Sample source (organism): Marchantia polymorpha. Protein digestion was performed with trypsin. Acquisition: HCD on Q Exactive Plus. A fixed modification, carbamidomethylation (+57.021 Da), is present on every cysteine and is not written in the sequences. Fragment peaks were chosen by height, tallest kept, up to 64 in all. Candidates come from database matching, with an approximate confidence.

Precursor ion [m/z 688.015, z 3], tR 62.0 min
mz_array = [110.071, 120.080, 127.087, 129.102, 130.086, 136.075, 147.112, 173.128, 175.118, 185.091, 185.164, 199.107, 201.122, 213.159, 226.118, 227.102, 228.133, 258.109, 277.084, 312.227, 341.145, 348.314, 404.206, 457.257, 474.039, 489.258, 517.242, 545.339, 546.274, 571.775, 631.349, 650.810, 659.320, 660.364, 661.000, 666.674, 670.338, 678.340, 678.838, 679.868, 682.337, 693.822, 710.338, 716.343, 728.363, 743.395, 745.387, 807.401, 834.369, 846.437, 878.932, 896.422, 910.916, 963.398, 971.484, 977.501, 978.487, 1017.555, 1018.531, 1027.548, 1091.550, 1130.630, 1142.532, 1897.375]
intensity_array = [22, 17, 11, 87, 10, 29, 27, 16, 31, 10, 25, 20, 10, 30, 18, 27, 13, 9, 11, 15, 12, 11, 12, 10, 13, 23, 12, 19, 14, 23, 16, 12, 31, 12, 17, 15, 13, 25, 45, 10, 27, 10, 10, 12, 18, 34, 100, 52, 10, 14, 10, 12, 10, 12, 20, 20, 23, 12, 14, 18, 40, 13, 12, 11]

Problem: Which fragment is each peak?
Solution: 129.10 -> y1-H2O; 130.09 -> y1-NH3; 147.11 -> y1; 341.15 -> internal NPE; 404.21 -> y6++; 457.26 -> y8-CH4SO++; 489.26 -> y8++; 545.34 -> y4; 546.27 -> y9++; 571.78 -> b10++; 631.35 -> b5; 650.81 -> y11-NH3++; 659.32 -> y11++; 660.36 -> y5; 666.67 -> parent-CH4SO+++; 682.34 -> parent-NH3+++; 716.34 -> y12++; 728.36 -> b6-NH3; 745.39 -> b6; 807.40 -> y6; 878.93 -> y15-CH4SO++; 910.92 -> y15++; 971.48 -> b8; 977.50 -> y8; 1027.55 -> y9-CH4SO; 1091.55 -> y9; 1142.53 -> b10

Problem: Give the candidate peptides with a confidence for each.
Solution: {"KIM[Oxidation]EINPENGIM[Oxidation]DELRK": "99%"}

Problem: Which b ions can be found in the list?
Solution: b5, b6, b8 and b10.

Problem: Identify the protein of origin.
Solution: Histidine kinase/HSP90-like ATPase domain-containing protein (AXG93_523s1080, A0A176VW23), residues 729 to 745; it is shared, with other genes numbering 1.